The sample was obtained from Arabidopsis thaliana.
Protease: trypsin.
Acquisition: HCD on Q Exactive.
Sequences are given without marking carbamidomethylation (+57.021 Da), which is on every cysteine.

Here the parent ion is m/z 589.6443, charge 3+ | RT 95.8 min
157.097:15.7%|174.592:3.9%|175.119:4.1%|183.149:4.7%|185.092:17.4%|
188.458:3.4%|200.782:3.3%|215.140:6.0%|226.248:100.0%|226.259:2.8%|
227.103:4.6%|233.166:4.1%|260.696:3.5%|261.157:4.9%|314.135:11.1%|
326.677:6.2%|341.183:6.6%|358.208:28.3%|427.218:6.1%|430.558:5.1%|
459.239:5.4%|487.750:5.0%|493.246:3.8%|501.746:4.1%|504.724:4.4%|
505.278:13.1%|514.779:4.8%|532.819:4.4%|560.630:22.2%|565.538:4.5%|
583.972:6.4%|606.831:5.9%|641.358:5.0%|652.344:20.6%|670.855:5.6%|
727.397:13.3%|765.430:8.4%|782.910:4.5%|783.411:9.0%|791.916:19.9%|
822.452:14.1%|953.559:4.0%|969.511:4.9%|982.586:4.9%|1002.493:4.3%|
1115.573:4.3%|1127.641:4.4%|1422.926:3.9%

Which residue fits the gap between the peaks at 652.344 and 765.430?
That is a gap of 113.086, so it matches leucine or isoleucine (L/I) (residue mass 113.084).

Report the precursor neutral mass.
(m/z − 1.00728) × 3 = 1765.911 Da.

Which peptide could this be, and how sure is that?
SPEIEKNFGLFFPNK [very strong, 99%]

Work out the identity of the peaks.
y2 261.16
y3 358.21
y4 505.28
y5 652.34
y5^2 326.68
y6 765.43
y7 822.45
y8 969.51
y11^2 670.86
y12^2 727.40
y13^2 791.92
y14^3 560.63
b2 185.09
b3 314.14
b4 427.22
b9 1002.49
b9^2 501.75
b10 1115.57
y3-NH3 341.18
y13-H2O^2 782.91
y13-NH3^2 783.41
a2 157.10
parent-NH3^3 583.97
internal-PE 227.10